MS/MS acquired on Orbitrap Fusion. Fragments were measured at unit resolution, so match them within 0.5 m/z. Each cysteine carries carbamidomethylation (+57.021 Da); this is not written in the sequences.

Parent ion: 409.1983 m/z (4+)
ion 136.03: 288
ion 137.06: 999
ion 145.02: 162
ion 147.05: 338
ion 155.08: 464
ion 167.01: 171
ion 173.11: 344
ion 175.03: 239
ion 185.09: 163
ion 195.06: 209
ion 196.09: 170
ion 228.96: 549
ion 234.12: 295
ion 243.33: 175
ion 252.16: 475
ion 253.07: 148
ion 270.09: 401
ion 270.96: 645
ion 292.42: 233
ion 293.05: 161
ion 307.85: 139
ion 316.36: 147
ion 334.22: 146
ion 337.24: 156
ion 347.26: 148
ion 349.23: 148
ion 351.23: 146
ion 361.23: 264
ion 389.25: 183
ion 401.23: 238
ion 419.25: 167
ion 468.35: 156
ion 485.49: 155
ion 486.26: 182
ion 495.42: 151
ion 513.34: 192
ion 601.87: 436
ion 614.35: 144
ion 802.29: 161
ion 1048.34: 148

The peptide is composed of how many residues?
15 residues.

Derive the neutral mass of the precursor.
M = (m/z − 1.00728) × 4 = 1632.764 Da.

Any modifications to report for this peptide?
Yes, list a heavy SILAC label on R8 and a heavy SILAC label on K15.

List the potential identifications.
* SSGSLGHR(+10)PSQEMDK(+8) - 99%

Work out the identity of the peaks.
137.06 [y1-H2O] | 147.05 [a2] | 155.08 [y1] | 175.03 [b2] | 270.09 [y2] | 401.23 [y3] | 468.35 [y12(3+)] | 601.87 [y10(2+)]